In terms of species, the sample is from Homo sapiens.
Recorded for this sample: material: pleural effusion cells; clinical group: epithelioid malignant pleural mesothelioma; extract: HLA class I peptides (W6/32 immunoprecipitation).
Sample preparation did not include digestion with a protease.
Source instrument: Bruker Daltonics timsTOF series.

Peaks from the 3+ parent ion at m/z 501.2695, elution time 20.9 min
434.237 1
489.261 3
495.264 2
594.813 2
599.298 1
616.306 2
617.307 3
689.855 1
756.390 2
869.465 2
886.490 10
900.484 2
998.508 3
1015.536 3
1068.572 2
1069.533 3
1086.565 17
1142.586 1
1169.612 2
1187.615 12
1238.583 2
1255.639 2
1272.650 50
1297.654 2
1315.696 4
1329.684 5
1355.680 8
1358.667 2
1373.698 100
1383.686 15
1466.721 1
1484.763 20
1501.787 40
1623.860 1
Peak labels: y10 (1373.698) | y9 (1272.650) | p (1501.787) | y8 (1086.565) | y6 (886.490) | y10-H2O (1355.680) | y3 (489.261) | y8-NH3 (1069.533) | y7-NH3 (998.508) | y7 (1015.536) | y4 (617.307) | y9-NH3 (1255.639) | p-H2O+++ (495.264) | y8-H2O (1068.572) | y5-NH3 (756.390) | y6-NH3 (869.465) | b5 (616.306) | b7-H2O++ (434.237) | y4-H2O (599.298)
Best match: KTWAEIRQQRW
Match probability: 0.99
Monoisotopic mass: 1500.7950 Da | Precursor mass error: -5.5 ppm | Matched intensity: 78% | Bonds covered: 7 of 10 | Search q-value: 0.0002 | Measured neutral mass: 1500.787 Da | Residues whose order the peaks leave open: I6-R7, Q9-W11